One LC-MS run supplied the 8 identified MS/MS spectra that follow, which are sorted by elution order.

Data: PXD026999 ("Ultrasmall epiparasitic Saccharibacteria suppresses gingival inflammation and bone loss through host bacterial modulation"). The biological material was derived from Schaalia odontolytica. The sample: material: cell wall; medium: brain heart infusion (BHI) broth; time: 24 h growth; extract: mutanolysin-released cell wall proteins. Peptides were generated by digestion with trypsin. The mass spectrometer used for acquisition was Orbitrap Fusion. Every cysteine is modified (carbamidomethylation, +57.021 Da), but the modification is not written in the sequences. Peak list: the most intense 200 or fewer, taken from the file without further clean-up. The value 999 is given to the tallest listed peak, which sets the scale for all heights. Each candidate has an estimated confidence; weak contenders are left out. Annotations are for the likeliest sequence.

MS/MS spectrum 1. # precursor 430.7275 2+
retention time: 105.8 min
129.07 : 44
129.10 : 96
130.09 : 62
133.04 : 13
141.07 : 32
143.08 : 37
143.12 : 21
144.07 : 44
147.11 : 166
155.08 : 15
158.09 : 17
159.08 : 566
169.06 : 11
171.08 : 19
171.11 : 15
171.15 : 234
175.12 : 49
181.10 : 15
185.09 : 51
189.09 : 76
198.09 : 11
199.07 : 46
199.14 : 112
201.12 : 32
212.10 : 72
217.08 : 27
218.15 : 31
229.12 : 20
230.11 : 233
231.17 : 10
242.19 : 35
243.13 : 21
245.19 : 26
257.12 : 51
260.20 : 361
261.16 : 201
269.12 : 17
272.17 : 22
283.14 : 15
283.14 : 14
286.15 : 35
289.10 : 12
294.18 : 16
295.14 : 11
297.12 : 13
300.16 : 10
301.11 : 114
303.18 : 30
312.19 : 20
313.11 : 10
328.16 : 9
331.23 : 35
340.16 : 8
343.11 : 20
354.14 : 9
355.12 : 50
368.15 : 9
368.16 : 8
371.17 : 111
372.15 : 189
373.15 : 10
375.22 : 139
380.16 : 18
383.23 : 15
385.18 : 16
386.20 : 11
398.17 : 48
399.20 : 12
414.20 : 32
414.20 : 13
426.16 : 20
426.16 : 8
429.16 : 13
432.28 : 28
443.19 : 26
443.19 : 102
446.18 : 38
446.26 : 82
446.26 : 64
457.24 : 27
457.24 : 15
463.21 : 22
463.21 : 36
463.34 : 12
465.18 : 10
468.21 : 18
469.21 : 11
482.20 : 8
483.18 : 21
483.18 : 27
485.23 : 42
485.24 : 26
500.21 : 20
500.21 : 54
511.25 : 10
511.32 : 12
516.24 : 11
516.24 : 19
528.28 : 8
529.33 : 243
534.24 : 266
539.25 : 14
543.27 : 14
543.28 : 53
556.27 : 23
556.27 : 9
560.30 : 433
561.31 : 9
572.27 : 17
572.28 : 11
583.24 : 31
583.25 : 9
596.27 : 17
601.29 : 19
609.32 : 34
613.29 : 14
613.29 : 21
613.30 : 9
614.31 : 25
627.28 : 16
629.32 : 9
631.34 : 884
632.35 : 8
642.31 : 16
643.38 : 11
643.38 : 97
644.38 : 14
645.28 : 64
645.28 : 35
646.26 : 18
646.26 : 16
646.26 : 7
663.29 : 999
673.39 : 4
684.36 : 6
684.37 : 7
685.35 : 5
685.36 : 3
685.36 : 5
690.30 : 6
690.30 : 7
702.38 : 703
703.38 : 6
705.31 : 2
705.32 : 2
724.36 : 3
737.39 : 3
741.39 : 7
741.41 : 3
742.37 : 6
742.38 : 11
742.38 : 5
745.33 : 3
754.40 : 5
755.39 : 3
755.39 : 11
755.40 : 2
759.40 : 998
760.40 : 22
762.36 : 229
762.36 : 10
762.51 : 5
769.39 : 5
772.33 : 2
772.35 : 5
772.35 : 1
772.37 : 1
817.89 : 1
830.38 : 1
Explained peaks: 759.40 is y8+, 631.34 is y6+, 702.38 is y7+, 159.08 is b2+, 560.30 is y5+, 260.20 is y2+, 230.11 is b3+, 372.15 is internal-ANAD, 147.11 is y1+, 375.22 is y3+, 301.11 is internal-NAD, 129.10 is y1-H2O+, 212.10 is b3-H2O+, 446.26 is y4+, 130.09 is y1-NH3+, 543.28 is y5-NH3+, 257.12 is internal-AAN, 398.17 is b5-NH3+, 129.07 is internal-GA, 143.08 is internal-AA, 242.19 is y2-H2O+, 414.20 is internal-NADI, 201.12 is internal-DI-CO, 141.07 is b2-H2O+, 583.24 is b7-H2O+, 614.31 is y6-NH3+, 760.40 is y8+ iso1, 229.12 is internal-DI, 283.14 is b4-H2O+, 469.21 is b6-NH3+, 300.16 is internal-ADI, 373.15 is internal-ANAD iso1, 561.31 is y5+ iso1, 632.35 is y6+ iso1, 741.39 is y8-H2O+, 684.37 is y7-H2O+, 742.37 is y8-NH3+, 703.38 is y7+ iso1
Top hit: TGAANADIK
ID confidence: very high
Formula: C35H61N11O14

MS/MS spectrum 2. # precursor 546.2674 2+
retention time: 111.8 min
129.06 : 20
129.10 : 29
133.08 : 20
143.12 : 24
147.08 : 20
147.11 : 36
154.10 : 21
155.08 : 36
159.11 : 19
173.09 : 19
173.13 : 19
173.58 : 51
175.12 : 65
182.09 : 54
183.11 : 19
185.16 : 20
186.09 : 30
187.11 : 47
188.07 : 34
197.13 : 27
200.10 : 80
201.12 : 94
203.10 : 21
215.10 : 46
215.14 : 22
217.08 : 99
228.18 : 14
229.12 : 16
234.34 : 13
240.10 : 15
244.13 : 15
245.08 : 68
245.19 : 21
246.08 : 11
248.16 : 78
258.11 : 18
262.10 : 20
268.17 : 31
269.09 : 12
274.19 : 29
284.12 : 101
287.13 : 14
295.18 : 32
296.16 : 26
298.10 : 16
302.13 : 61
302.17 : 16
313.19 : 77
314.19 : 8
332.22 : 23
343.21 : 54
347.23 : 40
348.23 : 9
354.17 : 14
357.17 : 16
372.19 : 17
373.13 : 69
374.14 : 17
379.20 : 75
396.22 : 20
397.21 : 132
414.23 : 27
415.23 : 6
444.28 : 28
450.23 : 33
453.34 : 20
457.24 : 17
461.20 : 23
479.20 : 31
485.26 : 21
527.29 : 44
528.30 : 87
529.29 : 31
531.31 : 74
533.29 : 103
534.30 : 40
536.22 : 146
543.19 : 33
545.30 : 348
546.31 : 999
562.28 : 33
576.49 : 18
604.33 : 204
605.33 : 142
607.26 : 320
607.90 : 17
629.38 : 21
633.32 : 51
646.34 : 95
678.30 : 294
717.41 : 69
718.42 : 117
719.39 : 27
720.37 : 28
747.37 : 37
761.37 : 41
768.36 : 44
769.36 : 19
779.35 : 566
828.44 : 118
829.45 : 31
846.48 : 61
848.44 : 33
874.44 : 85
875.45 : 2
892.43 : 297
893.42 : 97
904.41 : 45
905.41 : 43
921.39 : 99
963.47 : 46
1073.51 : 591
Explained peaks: 779.35 is y8+, 607.26 is y6+, 892.43 is y9+, 678.30 is y7+, 536.22 is y5+, 397.21 is b4-NH3+, 200.10 is b2+, 313.19 is b3+, 175.12 is y1+, 182.09 is b2-H2O+, 963.47 is y10+, 295.18 is b3-H2O+, 479.20 is y4+, 414.23 is b4+, 296.16 is b3-NH3+, 396.22 is b4-H2O+, 244.13 is internal-TAA, 287.13 is internal-AAGS, 314.19 is b3+ iso1
Top hit: QAITAAGSGCR
ID confidence: very high
Formula: C42H74N16O16S

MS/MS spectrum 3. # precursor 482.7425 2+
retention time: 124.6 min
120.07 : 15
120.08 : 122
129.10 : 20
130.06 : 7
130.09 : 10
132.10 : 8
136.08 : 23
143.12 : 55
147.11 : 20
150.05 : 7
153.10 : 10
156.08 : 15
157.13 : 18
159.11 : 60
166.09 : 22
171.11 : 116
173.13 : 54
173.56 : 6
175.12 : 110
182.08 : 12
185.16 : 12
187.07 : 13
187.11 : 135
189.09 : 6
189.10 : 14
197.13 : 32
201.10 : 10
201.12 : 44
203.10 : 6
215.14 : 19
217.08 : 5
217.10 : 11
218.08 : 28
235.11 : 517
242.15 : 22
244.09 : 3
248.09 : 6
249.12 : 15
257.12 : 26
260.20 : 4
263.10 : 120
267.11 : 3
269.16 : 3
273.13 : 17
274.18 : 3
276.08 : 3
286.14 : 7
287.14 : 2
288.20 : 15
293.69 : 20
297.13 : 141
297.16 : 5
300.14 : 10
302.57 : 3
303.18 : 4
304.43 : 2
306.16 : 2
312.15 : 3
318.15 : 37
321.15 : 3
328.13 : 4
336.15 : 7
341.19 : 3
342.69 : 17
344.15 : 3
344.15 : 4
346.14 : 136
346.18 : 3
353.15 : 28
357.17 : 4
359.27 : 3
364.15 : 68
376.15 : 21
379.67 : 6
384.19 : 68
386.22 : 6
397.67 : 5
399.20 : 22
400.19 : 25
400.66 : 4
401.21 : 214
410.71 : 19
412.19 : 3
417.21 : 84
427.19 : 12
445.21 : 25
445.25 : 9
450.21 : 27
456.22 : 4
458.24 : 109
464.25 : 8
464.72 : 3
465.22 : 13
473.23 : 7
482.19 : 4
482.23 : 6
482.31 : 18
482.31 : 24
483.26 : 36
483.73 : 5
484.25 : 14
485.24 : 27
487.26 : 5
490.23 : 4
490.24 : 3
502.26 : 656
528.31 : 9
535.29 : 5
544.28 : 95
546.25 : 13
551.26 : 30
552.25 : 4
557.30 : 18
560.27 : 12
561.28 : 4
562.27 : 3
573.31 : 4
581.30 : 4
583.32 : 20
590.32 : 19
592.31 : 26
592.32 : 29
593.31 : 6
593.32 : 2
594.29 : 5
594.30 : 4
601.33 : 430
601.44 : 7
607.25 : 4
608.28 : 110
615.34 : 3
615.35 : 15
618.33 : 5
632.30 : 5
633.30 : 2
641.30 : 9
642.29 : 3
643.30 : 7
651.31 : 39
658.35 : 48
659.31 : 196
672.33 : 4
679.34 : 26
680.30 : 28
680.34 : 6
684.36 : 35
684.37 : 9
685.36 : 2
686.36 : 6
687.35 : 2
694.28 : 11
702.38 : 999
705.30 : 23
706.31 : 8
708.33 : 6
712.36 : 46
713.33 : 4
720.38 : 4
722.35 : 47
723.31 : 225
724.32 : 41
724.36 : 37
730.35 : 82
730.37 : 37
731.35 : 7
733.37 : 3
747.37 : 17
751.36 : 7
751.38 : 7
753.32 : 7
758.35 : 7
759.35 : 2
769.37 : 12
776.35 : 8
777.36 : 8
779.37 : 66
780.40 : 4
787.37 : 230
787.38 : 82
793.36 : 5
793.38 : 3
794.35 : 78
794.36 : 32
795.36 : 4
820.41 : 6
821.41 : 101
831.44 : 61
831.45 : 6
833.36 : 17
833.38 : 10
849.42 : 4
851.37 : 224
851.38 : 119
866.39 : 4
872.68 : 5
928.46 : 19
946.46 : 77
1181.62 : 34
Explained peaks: 851.38 is y9+, 171.11 is b2+, 143.12 is a2+, 730.37 is y8-CH4SO+, 794.36 is y8+, 592.31 is y6+, 679.34 is y7+, 705.30 is b8+, 147.11 is y1+, 129.10 is y1-H2O+, 153.10 is b2-H2O+, 130.09 is y1-NH3+, 833.38 is y9-H2O+, 528.31 is y6-CH4SO+, 464.25 is y4+, 776.35 is y8-H2O+, 286.14 is b3+, 535.29 is y5+, 795.36 is y8+ iso1, 260.20 is y2+, 412.19 is b5-H2O+, 593.32 is y6+ iso1
Top hit: IGDSGAGM[Oxidation]LK
ID confidence: high
Formula: C39H69N11O15S

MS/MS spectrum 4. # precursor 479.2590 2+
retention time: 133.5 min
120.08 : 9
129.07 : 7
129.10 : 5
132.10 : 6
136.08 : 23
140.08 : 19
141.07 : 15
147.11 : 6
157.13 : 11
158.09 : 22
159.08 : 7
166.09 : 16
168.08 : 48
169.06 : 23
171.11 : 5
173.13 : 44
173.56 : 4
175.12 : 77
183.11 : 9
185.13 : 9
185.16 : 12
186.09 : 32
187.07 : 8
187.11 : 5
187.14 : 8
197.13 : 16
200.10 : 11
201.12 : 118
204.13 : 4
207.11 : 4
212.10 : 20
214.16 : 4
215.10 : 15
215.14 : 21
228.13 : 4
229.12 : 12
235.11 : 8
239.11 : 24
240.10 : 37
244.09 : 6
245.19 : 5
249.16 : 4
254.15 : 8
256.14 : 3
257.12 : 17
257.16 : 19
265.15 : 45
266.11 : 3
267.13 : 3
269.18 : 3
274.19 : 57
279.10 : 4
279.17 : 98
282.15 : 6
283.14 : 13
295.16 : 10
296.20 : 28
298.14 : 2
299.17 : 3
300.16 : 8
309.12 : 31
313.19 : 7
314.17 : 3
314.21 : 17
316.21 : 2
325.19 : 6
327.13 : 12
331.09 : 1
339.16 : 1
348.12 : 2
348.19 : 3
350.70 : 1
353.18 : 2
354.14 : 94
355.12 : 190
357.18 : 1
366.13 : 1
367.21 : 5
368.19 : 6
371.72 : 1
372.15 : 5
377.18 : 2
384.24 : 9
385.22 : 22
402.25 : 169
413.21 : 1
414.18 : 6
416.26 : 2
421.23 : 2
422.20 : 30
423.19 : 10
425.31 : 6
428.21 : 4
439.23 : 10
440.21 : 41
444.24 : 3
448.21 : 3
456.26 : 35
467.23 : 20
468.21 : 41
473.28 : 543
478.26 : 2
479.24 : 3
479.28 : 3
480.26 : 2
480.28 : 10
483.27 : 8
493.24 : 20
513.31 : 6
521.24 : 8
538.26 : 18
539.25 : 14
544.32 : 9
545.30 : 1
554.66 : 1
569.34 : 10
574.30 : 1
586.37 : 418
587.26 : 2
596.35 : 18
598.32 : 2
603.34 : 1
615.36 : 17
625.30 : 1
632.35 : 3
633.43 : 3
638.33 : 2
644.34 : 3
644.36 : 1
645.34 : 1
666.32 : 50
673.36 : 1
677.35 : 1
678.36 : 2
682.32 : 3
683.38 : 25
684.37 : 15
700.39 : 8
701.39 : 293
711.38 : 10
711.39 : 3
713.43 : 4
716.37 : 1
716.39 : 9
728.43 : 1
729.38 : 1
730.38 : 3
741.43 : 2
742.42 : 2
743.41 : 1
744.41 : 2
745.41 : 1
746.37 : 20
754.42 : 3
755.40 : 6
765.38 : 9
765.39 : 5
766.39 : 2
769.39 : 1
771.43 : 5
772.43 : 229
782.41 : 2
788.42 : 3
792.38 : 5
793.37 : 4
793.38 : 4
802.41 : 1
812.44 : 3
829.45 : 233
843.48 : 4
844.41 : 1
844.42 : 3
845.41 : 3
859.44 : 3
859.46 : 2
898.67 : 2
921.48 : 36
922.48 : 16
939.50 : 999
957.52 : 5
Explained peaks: 473.28 is y4+, 586.37 is y5+, 701.39 is y6+, 829.45 is y8+, 772.43 is y7+, 355.12 is b4-NH3+, 402.25 is y3+, 201.12 is internal-DL-CO, 354.14 is b4-H2O+, 175.12 is y1+, 274.19 is y2+, 666.32 is b7-H2O+, 168.08 is b2-H2O+, 468.21 is b5-NH3+, 240.10 is b3-NH3+, 456.26 is y4-NH3+, 186.09 is b2+, 683.38 is y6-H2O+, 239.11 is b3-H2O+, 169.06 is b2-NH3+, 158.09 is a2+, 385.22 is y3-NH3+, 467.23 is b5-H2O+, 257.16 is y2-NH3+, 538.26 is b6-H2O+, 257.12 is b3+, 684.37 is y6-NH3+, 539.25 is b6-NH3+, 229.12 is internal-DL, 157.13 is internal-LA-CO, 200.10 is internal-AQ, 569.34 is y5-NH3+, 384.24 is y3-H2O+, 185.13 is internal-LA, 765.38 is b8-H2O+, 187.07 is internal-AD, 300.16 is internal-ADL, 313.19 is internal-LAQ, 159.08 is internal-AD-CO, 129.07 is internal-GA, 755.40 is y7-NH3+, 244.09 is internal-GAD, 372.15 is b4+, 428.21 is internal-DLAQ, 228.13 is internal-QV, 299.17 is internal-AQV, 754.42 is y7-H2O+, 766.39 is b8-H2O+ iso1, 357.18 is internal-GADL
Top hit: QGADLAQVR
ID confidence: very high
Formula: C39H68N14O14

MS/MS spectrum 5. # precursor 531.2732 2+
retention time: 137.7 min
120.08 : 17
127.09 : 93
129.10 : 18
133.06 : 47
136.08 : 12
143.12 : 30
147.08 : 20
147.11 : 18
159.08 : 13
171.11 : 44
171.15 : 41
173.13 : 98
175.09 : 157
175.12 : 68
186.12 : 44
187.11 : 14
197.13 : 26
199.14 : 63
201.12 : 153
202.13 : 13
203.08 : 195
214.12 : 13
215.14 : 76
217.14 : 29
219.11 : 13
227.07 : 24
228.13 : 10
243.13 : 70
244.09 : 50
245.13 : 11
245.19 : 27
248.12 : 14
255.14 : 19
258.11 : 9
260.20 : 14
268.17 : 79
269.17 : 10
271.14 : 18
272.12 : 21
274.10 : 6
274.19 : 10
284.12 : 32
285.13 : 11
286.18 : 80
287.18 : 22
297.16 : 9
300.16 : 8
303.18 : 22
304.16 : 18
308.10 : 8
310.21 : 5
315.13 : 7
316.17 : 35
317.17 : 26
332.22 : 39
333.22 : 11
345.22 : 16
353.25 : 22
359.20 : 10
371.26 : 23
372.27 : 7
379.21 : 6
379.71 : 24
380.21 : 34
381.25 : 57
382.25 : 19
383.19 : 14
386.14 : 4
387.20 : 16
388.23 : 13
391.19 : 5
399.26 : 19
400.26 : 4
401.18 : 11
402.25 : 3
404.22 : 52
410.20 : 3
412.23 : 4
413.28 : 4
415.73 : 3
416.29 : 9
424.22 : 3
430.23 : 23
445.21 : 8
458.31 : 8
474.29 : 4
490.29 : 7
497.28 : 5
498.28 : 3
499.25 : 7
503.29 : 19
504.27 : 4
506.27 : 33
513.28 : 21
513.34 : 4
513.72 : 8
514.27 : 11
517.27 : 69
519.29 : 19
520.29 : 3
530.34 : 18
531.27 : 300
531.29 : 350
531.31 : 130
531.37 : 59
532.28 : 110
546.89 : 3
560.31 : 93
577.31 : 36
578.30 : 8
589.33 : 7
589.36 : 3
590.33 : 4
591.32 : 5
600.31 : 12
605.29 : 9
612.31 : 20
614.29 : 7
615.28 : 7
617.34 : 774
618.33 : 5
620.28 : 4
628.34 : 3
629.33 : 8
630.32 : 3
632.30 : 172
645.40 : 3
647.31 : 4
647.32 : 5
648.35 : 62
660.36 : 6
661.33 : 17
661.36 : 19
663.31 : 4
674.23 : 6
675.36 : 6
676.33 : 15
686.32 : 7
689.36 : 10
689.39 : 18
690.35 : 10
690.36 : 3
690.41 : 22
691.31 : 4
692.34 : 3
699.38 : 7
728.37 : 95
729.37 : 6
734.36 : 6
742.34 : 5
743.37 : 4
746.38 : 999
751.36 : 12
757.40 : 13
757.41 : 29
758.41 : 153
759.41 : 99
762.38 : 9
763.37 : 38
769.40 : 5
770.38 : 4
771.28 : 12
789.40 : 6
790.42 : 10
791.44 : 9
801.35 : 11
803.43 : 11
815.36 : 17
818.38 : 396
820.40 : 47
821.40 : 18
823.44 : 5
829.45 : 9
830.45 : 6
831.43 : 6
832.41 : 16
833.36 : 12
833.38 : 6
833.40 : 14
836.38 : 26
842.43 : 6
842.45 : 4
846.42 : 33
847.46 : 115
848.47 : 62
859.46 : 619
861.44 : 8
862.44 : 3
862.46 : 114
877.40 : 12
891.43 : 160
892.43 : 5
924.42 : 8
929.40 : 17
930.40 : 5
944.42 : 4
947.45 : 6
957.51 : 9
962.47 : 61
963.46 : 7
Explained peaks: 746.38 is y7+, 617.34 is y6+, 859.46 is y8+, 203.08 is b2+, 175.09 is a2+, 201.12 is internal-VT, 173.13 is internal-VT-CO, 728.37 is y7-H2O+, 560.31 is y5+, 215.14 is internal-IE-CO, 243.13 is internal-IE, 175.12 is y1+, 404.22 is y3+, 244.09 is internal-EGG, 316.17 is b3+, 217.14 is internal-MI-CO, 430.23 is y8++, 303.18 is y2+, 503.29 is y4+, 387.20 is y3-NH3+, 202.13 is internal-VT iso1, 214.12 is internal-GGV, 600.31 is y6-NH3+, 245.13 is internal-MI, 445.21 is b4+, 300.16 is internal-IEG, 729.37 is y7-H2O+ iso1, 842.43 is y8-NH3+
Top hit: AMIEGGVTQR
ID confidence: very high
Formula: C43H76N14O15S
Source protein: Glucosamine-6-phosphate deaminase (nagB, A0A0V8RQS3)

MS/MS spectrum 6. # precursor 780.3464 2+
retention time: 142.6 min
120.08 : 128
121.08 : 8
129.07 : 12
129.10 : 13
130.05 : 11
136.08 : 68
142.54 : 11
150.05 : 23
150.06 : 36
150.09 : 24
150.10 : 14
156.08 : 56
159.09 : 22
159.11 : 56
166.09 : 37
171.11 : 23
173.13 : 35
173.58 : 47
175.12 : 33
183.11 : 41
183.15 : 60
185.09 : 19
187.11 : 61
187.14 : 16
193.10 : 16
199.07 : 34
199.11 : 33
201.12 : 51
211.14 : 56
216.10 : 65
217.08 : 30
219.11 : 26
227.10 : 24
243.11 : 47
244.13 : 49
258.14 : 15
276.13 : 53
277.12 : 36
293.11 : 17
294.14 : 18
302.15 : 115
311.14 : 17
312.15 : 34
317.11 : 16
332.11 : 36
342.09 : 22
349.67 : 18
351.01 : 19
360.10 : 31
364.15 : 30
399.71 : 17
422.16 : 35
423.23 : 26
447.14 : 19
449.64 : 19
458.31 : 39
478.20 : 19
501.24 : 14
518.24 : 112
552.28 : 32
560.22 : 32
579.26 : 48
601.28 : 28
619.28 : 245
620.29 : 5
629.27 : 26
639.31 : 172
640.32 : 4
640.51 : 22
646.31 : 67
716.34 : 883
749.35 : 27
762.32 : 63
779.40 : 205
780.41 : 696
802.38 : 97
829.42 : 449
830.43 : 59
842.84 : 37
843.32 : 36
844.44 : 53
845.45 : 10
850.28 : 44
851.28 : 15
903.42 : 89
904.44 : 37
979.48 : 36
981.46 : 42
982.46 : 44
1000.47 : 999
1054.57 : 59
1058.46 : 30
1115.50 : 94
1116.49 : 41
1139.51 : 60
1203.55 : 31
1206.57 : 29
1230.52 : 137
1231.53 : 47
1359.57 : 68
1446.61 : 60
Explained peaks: 1000.47 is y8+, 639.31 is y5+, 1230.52 is y10+, 120.08 is F immonium, 802.38 is y6+, 1115.50 is y9+, 903.42 is y7+, 136.08 is Y immonium, 1359.57 is y11+, 1446.61 is y12+, 201.12 is b2+, 1231.53 is y10+ iso1, 982.46 is y8-H2O+, 183.11 is b2-H2O+, 332.11 is internal-SED, 173.13 is a2+, 312.15 is b3-H2O+, 175.12 is y1+, 552.28 is y4+, 560.22 is b5+, 360.10 is internal-EDD, 423.23 is y3+, 342.09 is internal-EDD-H2O, 447.14 is internal-SEDD, 121.08 is F immonium iso1, 640.32 is y5+ iso1
Top hit: LSEDDPTYSETFR
ID confidence: very high
Formula: C67H98N16O27
Source protein: DNA primase (dnaG, A0A2I1HZG0)

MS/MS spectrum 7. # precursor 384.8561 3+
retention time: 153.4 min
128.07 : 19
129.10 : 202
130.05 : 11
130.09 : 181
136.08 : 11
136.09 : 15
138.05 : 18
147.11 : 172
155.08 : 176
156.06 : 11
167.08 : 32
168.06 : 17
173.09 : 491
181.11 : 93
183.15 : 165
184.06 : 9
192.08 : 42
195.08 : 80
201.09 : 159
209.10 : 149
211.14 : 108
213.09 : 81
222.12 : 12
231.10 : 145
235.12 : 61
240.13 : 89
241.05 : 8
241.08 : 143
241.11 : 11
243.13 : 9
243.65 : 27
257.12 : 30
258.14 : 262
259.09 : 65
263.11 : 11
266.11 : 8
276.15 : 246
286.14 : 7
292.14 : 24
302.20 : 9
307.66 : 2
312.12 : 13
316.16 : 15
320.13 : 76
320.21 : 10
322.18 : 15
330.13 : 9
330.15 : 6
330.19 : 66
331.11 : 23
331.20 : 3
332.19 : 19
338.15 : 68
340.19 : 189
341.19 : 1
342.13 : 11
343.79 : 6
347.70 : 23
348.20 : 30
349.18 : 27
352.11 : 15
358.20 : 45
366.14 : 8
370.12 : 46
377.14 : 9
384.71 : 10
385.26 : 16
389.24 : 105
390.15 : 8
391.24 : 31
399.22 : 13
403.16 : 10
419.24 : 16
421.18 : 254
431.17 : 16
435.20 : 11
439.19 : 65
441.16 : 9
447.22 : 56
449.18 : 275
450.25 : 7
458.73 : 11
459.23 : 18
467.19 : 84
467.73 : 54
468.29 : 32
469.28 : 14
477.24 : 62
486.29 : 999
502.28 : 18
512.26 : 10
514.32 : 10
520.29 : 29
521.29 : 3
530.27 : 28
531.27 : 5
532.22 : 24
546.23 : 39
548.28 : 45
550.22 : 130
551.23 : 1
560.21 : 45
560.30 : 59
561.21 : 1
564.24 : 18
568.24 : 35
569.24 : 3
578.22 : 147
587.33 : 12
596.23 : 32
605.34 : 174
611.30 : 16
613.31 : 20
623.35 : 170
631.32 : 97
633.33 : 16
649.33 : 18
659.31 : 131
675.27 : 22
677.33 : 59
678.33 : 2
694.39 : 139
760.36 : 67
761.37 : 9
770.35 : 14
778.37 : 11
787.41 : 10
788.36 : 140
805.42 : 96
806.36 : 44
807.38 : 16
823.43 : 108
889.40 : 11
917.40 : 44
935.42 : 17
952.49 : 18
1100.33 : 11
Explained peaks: 486.29 is y4+, 173.09 is a2+, 258.14 is y2-H2O+, 276.15 is y2+, 129.10 is y1-H2O+, 340.19 is internal-PIE, 130.09 is y1-NH3+, 605.34 is y5-H2O+, 147.11 is y1+, 623.35 is y5+, 183.15 is internal-PI-CO, 201.09 is b2+, 209.10 is internal-AH, 231.10 is internal-EE-CO, 241.08 is internal-EE-H2O, 694.39 is y6+, 211.14 is internal-PI, 823.43 is y7+, 389.24 is y3+, 805.42 is y7-H2O+, 181.11 is internal-AH-CO, 467.19 is internal-EEAH, 320.13 is internal-EAH-H2O, 338.15 is internal-EAH, 259.09 is internal-EE, 477.24 is internal-HPIE, 235.12 is internal-HP, 467.73 is y8-H2O++, 348.20 is internal-HPI, 243.65 is y4++, 347.70 is y6++, 419.24 is internal-AHPI, 312.12 is b3-H2O+, 435.20 is internal-EAHP, 243.13 is internal-IE, 441.16 is b4-H2O+, 330.13 is b3+, 341.19 is internal-PIE iso1
Top hit: AEEEAHPIEK
ID confidence: very high
Formula: C49H77N13O19
Source protein: Ketol-acid reductoisomerase (NADP(+)) (ilvC, A0A2X0VPQ1)

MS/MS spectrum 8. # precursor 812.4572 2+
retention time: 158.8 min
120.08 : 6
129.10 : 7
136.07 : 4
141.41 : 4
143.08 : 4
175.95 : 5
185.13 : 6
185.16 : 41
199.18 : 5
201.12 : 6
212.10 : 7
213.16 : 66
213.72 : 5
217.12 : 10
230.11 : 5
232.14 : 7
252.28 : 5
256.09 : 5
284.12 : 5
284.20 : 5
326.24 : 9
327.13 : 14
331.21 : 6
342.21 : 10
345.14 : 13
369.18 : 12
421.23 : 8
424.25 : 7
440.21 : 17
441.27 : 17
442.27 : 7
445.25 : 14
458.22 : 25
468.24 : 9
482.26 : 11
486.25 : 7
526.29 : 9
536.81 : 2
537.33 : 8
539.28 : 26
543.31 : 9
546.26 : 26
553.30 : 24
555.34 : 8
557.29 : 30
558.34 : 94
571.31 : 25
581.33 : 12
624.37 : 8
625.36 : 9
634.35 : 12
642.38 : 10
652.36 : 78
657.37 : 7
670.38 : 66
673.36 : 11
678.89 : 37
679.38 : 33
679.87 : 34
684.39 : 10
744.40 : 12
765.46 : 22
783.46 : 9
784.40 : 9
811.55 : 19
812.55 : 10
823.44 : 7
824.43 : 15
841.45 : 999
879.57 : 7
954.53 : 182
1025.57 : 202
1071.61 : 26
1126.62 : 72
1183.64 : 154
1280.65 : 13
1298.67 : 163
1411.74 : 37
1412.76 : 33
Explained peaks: 841.45 is y9+, 1025.57 is y11+, 954.53 is y10+, 1298.67 is y14+, 1183.64 is y13+, 558.34 is y6+, 652.36 is b7-H2O+, 1126.62 is y12+, 213.16 is b2+, 670.38 is b7+, 185.16 is a2+, 441.27 is b4+, 445.25 is y5+, 345.14 is internal-DGTA, 1280.65 is y14-H2O+, 744.40 is y8+, 581.33 is b6-H2O+, 673.36 is y7+, 642.38 is a7+, 783.46 is b8+, 326.24 is b3+, 421.23 is y9++, 823.44 is y9-H2O+, 442.27 is b4+ iso1, 212.10 is internal-GTA-H2O, 232.14 is y2+, 185.13 is internal-AI, 331.21 is y3+, 230.11 is internal-GTA, 284.12 is internal-PAD
Top hit: VLLDGTAIPADLGGVGR
ID confidence: very high
Formula: C71H122N20O23